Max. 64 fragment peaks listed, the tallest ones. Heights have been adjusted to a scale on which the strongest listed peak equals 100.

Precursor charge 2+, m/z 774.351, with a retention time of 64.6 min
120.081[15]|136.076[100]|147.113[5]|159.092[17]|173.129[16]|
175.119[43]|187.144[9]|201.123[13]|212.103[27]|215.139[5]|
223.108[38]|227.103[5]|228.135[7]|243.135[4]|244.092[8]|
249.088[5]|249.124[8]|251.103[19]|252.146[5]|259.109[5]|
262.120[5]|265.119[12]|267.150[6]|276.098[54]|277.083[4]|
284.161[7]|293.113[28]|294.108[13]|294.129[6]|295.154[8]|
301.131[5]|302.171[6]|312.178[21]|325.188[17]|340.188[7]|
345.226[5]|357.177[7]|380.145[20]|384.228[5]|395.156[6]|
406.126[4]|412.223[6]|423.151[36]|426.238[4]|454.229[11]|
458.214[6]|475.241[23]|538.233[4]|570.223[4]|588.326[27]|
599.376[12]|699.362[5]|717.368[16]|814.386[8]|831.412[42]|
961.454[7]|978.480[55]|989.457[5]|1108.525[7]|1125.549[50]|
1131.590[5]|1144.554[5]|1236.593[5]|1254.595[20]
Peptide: [+43.0058]-SYEFFNELYHR, probability 99%
PTMs: carbamylation on the N-terminus
Chemical formula: C72H94N18O21
Explained intensity: 67%
Bonds covered: 9 of 10
Source protein: DnaJ homolog subfamily C member 13 (DNAJC13, O75165)
Location: 850-860
Annotation: 175.119 -> y1 | 312.178 -> y2 | 475.241 -> y3 | 588.326 -> y4 | 717.368 -> y5 | 831.412 -> y6 | 978.480 -> y7 | 1125.549 -> y8 | 1254.595 -> y9 | 294.108 -> b2 | 423.151 -> b3 | 570.223 -> b4 | 295.154 -> y2-NH3 | 458.214 -> y3-NH3 | 699.362 -> y5-H2O | 814.386 -> y6-NH3 | 961.454 -> y7-NH3 | 1108.525 -> y8-NH3 | 276.098 -> b2-H2O | 395.156 -> a3 | 215.139 -> internal-EL-CO | 243.135 -> internal-EL | 244.092 -> internal-NE | 262.120 -> internal-FN | 265.119 -> internal-YE-CO | 293.113 -> internal-YE | 301.131 -> internal-YH | 357.177 -> internal-NEL | 538.233 -> internal-EFFN | 120.081 -> imm. F | 136.076 -> imm. Y

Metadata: organism=Homo sapiens. The sample: clinical group: histologically normal; time: adult; material: monocytes; extract: basic reversed-phase peptide fractionation; method: basic reversed-phase fractionation, LTQ Orbitrap Elite; fraction: 27. Proteins were cut into peptides with trypsin. Ion dissociation was performed by HCD.